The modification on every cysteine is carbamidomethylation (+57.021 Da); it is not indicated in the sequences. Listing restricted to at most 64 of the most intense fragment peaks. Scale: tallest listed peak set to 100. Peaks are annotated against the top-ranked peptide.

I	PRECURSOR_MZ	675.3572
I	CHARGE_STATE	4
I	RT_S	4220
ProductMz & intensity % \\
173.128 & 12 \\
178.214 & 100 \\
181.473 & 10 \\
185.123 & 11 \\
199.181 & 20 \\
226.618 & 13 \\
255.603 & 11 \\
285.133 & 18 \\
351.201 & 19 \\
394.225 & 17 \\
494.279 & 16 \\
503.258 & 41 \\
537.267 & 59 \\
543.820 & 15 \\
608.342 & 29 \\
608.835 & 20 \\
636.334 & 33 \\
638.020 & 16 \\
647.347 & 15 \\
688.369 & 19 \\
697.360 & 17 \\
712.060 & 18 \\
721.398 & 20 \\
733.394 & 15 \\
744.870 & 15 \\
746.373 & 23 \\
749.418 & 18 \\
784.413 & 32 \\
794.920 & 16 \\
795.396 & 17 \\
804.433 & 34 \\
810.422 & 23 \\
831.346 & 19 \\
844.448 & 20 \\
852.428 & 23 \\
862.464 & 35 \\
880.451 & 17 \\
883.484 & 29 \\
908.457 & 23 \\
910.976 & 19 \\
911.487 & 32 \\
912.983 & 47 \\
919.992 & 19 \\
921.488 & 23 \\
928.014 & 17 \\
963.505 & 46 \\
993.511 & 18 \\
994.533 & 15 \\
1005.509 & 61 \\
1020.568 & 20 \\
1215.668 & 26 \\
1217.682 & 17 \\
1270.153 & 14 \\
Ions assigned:
m/z 351.20: y3+
m/z 537.27: y5+
m/z 636.33: y6+
m/z 688.37: b18+++
m/z 721.40: b19+++
m/z 744.87: y13++
m/z 784.41: b7+
m/z 794.92: b15-H2O++
m/z 795.40: y14++
m/z 844.45: b16-H2O++
m/z 883.48: b8+
m/z 908.46: y16++
m/z 910.98: b17++
m/z 993.51: y8+
Likeliest peptide: GLQKEEVVLLTHGDSVDK(gg)VADGFK (90%)
Mods: a diglycine remnant of ubiquitin on K18 | Chemical formula: C118H192N32O40 | Calculated mass: 2697.3974 Da | Precursor error: +0.9 ppm | Explained intensity: 26% | Backbone bonds with an ion: 9 of 23 | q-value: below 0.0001 | Protein: GMP synthase [glutamine-hydrolyzing] (GMPS, P49915) | Protein positions: 142-165 | Organism: Homo sapiens | Precursor neutral mass: 2697.400 Da | Residues the ladder does not order: G1-V7, H12-V16, A20-D21, G22-K24

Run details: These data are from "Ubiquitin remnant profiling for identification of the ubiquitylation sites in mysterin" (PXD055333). Origin (species): Homo sapiens. Experimental condition: strain: HEK293T; material: cells; genotype: mysterin RING finger mutant (H4014N) overexpression; extract: K-ε-GG ubiquitin remnant peptide enrichment. Proteolysis was carried out with trypsin. Fragmentation was carried out by HCD, with Orbitrap Fusion Lumos as the instrument.